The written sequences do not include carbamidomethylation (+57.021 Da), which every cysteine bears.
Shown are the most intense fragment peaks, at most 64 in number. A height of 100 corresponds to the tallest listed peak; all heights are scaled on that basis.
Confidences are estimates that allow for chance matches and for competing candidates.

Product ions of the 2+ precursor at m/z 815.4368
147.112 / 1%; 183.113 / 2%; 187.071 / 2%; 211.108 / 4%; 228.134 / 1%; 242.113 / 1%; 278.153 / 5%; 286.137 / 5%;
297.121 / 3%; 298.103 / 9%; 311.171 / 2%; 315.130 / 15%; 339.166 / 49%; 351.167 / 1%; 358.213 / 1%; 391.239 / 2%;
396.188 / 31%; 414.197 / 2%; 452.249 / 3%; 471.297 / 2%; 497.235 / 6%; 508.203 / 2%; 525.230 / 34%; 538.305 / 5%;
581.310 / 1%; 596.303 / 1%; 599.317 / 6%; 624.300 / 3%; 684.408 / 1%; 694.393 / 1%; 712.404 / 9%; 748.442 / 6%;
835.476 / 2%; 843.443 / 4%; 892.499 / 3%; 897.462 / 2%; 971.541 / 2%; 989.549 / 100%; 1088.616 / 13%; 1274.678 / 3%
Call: QVQGEVPGSPIFIMK (confidence 0.99)
Precursor error: -0.3 ppm
Intensity explained: 86%
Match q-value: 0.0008
Order taken from the database: Q1-V2, G4-E5, P10-I11
Annotation:
y1: 147.112
int GE: 187.071
b2-NH3: 211.108
b2: 228.134
int PGS: 242.113
y2: 278.153
int QGE-H2O: 297.121
int QGE: 315.130
b3-NH3: 339.166
int PIF: 358.213
y3: 391.239
b4-NH3: 396.188
int VQGE: 414.197
int PGSPI: 452.249
int PIFI: 471.297
b5-NH3: 525.230
y4: 538.305
int PGSPIF: 599.317
b6-NH3: 624.300
y6: 748.442
y7: 835.476
y8: 892.499
y9-H2O: 971.541
y9: 989.549
y10: 1088.616
y12: 1274.678

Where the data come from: This one is from Arabidopsis thaliana. Sample details: strain: Col-0; material: root; treatment: biotin 150 µM, 1 h; extract: streptavidin pull-down of biotinylated proteins. The protein sample was treated with trypsin for digestion. Spectrometer: Q Exactive HF. Fragment peaks have been charge-reduced to 1+ wherever their charge could be determined.